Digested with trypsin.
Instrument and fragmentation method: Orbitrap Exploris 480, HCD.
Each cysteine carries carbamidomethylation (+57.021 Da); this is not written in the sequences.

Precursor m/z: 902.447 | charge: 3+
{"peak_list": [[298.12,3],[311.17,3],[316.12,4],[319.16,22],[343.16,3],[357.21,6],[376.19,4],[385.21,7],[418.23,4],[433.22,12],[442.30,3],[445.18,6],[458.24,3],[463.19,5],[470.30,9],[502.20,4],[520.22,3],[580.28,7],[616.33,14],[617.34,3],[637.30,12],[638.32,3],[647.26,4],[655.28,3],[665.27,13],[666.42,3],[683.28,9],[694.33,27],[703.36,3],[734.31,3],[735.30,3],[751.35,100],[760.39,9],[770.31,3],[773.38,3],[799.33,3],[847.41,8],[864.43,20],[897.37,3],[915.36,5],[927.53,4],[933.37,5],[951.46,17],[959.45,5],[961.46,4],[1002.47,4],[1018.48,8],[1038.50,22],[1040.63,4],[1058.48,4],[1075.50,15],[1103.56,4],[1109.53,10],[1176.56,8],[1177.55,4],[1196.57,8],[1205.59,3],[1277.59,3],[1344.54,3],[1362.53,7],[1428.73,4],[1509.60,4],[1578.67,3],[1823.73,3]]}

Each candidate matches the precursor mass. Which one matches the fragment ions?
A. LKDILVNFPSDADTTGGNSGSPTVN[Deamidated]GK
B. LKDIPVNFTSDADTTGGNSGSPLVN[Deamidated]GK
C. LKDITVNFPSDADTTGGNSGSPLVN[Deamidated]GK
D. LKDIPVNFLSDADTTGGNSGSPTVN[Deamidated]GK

Select D (LKDIPVNFLSDADTTGGNSGSPTVN[Deamidated]GK).

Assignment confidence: fairly confident
Fragment ions: 319.16 = y3, 418.23 = y4, 616.33 = y6, 703.36 = y7, 760.39 = y8, 847.41 = y9, 961.46 = y10, 1018.48 = y11, 1075.50 = y12, 1176.56 = y13, 1277.59 = y14, 1578.67 = y17, 357.21 = b3, 470.30 = b4, 666.42 = b6, 927.53 = b8, 1040.63 = b9, 1428.73 = b13, 1058.48 = y12-NH3, 1109.53 = y23-H2O 2+, 864.43 = b17-NH3 2+, 442.30 = a4, 311.17 = internal PVN, 316.12 = internal GGNS, 343.16 = internal GSPT, 385.21 = internal SPTV, 458.24 = internal PVNF